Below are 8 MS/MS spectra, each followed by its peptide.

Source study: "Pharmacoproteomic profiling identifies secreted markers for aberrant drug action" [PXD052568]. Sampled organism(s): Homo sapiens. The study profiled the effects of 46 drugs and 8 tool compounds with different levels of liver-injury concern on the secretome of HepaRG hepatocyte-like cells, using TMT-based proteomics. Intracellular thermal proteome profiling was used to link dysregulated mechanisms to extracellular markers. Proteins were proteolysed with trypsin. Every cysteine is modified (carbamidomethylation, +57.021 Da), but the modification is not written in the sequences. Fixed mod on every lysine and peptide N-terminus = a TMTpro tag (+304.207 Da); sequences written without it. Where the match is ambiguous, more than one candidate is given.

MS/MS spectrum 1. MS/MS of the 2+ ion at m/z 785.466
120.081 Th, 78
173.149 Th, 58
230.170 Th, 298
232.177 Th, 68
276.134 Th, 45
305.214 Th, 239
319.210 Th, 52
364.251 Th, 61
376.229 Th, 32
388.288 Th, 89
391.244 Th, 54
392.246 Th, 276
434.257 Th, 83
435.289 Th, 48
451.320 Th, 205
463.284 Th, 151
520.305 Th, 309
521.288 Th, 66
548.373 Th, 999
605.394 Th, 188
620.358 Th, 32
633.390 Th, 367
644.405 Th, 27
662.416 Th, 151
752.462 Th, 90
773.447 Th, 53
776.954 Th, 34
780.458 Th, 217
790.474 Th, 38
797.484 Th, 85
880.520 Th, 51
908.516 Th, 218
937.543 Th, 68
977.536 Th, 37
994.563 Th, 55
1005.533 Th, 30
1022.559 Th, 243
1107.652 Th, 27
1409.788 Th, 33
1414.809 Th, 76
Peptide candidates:
1. SAGLFQNPK [99%]
Monoisotopic mass: 1568.9172 Da; Order not shown by the fragments: none
Matched peaks: 548.373 y2; 633.390 b4; 520.305 b3; 392.246 b1; 1022.559 b7; 305.214 cleaved tag; 908.516 b6; 780.458 b5; 451.320 y1; 605.394 a4; 463.284 b2; 662.416 y3; 752.462 a5; 120.081 imm F; 937.543 y5; 364.251 a1; 994.563 a7; 773.447 y4-NH3; 880.520 a6; 435.289 a2; 276.134 internal-FQ; 790.474 y4; 776.954 precursor-NH3²⁺; 1005.533 b7-NH3; 1107.652 y7; 644.405 y3-H2O

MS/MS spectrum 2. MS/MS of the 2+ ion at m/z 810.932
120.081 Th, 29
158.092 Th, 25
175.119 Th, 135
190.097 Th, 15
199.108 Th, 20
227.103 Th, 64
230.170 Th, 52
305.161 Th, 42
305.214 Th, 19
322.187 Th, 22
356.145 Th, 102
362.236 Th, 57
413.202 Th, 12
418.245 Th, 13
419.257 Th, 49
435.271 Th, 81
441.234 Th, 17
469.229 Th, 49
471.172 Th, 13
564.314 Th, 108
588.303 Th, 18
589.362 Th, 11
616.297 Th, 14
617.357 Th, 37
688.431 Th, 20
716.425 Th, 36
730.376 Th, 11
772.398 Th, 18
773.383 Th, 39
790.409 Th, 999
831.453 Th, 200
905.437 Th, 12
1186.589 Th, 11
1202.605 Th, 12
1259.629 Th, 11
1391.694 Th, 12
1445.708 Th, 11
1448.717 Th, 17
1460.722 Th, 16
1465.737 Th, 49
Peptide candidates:
1. GGPTVDPEELFR [99%]
Monoisotopic mass: 1619.8480 Da; Order not shown by the fragments: P3-T4, P7-E8
Matched peaks: 790.409 y6; 831.453 b6; 175.119 y1; 564.314 y4; 356.145 internal-PEE; 435.271 y3; 227.103 internal-PE; 362.236 b1; 469.229 internal-PEEL; 419.257 b2; 305.161 y2-NH3; 773.383 y6-NH3; 617.357 b4; 716.425 b5; 120.081 imm F; 158.092 y1-NH3; 322.187 y2; 199.108 internal-PT; 688.431 a5; 305.214 cleaved tag; 772.398 y6-H2O; 616.297 internal-PEELF; 471.172 internal-DPEE; 418.245 y3-NH3; 1202.605 y10; 413.202 internal-PTVD; 905.437 y7; 1186.589 b9; 589.362 a4; 1259.629 y11

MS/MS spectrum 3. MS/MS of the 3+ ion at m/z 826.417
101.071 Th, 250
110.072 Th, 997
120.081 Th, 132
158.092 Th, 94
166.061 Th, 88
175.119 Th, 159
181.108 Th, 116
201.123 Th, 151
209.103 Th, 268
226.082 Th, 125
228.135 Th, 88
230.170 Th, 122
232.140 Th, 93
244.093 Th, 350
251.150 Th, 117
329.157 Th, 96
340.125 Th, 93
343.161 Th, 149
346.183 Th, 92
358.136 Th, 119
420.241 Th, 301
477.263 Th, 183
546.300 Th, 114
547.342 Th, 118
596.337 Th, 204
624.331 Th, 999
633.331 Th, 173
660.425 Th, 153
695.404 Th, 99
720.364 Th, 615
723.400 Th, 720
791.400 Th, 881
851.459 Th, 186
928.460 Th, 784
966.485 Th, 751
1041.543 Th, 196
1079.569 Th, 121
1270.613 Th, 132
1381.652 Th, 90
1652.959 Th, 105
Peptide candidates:
1. DGFVQDIQNDIHASSSLNGR [99%]
Monoisotopic mass: 2476.2267 Da; Order not shown by the fragments: N9-D10, S16-L17
Matched peaks: 624.331 b3; 110.072 imm H; 791.400 y8; 928.460 y9; 966.485 b6; 723.400 b4; 720.364 y7; 244.093 internal-QD; 420.241 b1; 209.103 internal-HA; 101.071 imm Q; 596.337 a3; 1041.543 y10; 851.459 b5; 477.263 b2; 633.331 y6; 175.119 y1; 201.123 internal-SL; 343.161 internal-VQD; 120.081 imm F; 1270.613 y12; 1079.569 b7; 358.136 internal-QND; 251.150 internal-IH; 181.108 internal-HA-CO; 546.300 y5; 695.404 a4; 329.157 y3-NH3; 158.092 y1-NH3; 232.140 y2; 346.183 y3; 1381.652 y13-NH3; 228.135 internal-VQ

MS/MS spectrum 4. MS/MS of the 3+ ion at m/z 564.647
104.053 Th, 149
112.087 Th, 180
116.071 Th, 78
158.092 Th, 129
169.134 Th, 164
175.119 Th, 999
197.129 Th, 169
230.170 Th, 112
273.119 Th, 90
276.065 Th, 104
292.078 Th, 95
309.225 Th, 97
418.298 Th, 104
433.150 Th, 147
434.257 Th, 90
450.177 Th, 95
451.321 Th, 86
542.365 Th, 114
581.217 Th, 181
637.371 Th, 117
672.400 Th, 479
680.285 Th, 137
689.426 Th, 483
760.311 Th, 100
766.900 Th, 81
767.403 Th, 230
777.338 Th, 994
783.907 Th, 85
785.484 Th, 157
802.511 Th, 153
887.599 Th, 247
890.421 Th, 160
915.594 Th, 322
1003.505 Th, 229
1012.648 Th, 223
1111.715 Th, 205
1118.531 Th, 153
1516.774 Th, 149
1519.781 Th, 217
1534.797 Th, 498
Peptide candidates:
1. IRDLLPVMCDR [99%]
Monoisotopic mass: 1690.9183 Da; Order not shown by the fragments: C9-D10
Matched peaks: 175.119 y1; 777.338 y6; 689.426 b3; 672.400 b3-NH3; 915.594 b5; 887.599 a5; 1003.505 y8; 1012.648 b6; 1111.715 b7; 581.217 y4; 112.087 imm R-NH3; 197.129 internal-PV; 169.134 internal-PV-CO; 890.421 y7; 785.484 b4-NH3; 1118.531 y9; 802.511 b4; 104.053 imm M; 433.150 y3-NH3; 680.285 y5; 158.092 y1-NH3; 418.298 b1; 276.065 internal-CD; 760.311 y6-NH3; 450.177 y3; 292.078 internal-MC; 273.119 y2-NH3

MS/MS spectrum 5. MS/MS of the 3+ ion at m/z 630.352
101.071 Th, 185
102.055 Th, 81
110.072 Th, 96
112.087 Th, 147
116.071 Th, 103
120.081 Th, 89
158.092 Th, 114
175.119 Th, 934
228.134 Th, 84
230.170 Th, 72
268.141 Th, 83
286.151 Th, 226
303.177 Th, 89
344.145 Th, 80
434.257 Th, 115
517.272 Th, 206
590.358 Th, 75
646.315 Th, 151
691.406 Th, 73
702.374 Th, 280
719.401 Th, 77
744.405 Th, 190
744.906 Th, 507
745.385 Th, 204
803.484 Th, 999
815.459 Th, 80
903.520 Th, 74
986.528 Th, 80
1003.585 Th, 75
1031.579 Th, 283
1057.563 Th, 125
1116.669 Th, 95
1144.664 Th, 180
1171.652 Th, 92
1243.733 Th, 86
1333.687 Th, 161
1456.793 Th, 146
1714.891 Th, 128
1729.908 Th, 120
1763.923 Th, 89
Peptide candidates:
1. EREIAQLVEDVQR [99%]
Monoisotopic mass: 1888.0339 Da; Order not shown by the fragments: none
Matched peaks: 175.119 y1; 1031.579 b6; 702.374 b3-NH3; 286.151 y2-NH3; 517.272 y4; 745.385 y6; 744.405 b10²⁺; 101.071 imm Q; 1144.664 b7; 646.315 y5; 112.087 imm R-NH3; 1057.563 y9; 434.257 b1; 158.092 y1-NH3; 1116.669 a7; 303.177 y2; 1243.733 b8; 228.134 internal-VQ; 102.055 imm E; 344.145 internal-VED; 815.459 b4-NH3; 986.528 y8; 719.401 b3; 590.358 b2; 1003.585 a6; 903.520 b5; 691.406 a3

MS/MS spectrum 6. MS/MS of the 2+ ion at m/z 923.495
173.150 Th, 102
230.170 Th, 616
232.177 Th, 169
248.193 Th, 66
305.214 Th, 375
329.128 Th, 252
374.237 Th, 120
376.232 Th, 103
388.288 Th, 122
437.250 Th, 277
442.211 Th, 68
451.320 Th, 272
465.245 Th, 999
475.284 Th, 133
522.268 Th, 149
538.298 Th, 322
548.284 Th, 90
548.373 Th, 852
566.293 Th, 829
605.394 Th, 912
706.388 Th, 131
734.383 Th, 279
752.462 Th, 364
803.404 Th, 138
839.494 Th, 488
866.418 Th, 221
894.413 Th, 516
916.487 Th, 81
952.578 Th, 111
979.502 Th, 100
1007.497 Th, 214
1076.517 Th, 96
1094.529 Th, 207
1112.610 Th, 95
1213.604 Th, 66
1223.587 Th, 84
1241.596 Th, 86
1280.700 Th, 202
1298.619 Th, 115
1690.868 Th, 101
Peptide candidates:
1. CTPACISFGPK [99%]
Monoisotopic mass: 1844.9774 Da; Order not shown by the fragments: P3-A4
Matched peaks: 465.245 b1; 605.394 y3; 548.373 y2; 566.293 b2; 894.413 b5; 839.494 y5; 305.214 cleaved tag; 752.462 y4; 538.298 a2; 734.383 b4; 437.250 a1; 451.320 y1; 329.128 internal-PAC; 866.418 a5; 1007.497 b6; 1094.529 b7; 1280.700 y9; 706.388 a4; 1298.619 b9; 952.578 y6; 979.502 a6; 1076.517 b7-H2O; 1112.610 y7; 548.284 b2-H2O; 1241.596 b8; 1223.587 b8-H2O; 442.211 internal-PACI; 1213.604 a8

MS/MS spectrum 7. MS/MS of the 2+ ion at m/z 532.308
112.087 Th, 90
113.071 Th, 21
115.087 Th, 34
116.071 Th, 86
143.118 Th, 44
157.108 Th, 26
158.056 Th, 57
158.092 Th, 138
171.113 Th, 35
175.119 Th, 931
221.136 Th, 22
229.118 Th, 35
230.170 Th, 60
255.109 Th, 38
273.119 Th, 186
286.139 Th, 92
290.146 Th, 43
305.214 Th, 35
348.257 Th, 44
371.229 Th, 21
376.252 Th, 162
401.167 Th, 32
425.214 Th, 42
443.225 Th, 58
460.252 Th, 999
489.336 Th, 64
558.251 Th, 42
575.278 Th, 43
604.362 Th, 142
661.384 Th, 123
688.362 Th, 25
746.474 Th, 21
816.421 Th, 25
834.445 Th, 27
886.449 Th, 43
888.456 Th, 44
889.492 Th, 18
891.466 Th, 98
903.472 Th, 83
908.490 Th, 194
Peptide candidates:
1. AIDGLDR [99%]
Monoisotopic mass: 1062.5994 Da; Order not shown by the fragments: none
Matched peaks: 460.252 y4; 175.119 y1; 273.119 y2-NH3; 376.252 b1; 604.362 b3; 158.092 y1-NH3; 661.384 b4; 286.139 internal-IDG; 112.087 imm R-NH3; 489.336 b2; 443.225 y4-NH3; 348.257 a1; 143.118 internal-GL-CO; 290.146 y2; 575.278 y5; 558.251 y5-NH3; 229.118 internal-ID; 305.214 cleaved tag; 171.113 internal-GL; 401.167 internal-DGLD; 157.108 y1-H2O; 688.362 y6; 889.492 b6

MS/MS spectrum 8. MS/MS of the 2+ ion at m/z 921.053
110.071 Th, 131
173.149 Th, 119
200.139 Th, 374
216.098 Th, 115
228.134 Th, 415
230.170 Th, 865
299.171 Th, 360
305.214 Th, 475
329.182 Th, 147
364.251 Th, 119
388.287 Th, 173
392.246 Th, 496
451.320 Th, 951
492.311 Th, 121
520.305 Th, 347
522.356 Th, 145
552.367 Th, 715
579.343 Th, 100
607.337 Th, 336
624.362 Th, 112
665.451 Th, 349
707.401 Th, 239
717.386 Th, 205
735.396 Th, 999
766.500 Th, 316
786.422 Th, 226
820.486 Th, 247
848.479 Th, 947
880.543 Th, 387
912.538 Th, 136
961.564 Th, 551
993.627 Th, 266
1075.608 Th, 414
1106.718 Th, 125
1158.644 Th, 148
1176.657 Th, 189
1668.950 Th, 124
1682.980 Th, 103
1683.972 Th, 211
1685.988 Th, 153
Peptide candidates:
1. SQSQLLNTLTK [99%]
Monoisotopic mass: 1840.0915 Da; Order not shown by the fragments: none
Matched peaks: 735.396 b4; 451.320 y1; 848.479 b5; 552.367 y2; 961.564 b6; 392.246 b1; 305.214 cleaved tag; 228.134 internal-LN; 1075.608 b7; 880.543 y5; 200.139 internal-LN-CO; 665.451 y3; 520.305 b2; 607.337 b3; 766.500 y4; 993.627 y6; 820.486 a5; 707.401 a4; 717.386 b4-H2O; 1176.657 b8; 1158.644 b8-H2O; 329.182 internal-SQL; 912.538 precursor-NH3²⁺; 1106.718 y7; 492.311 a2; 364.251 a1; 216.098 internal-QS; 579.343 a3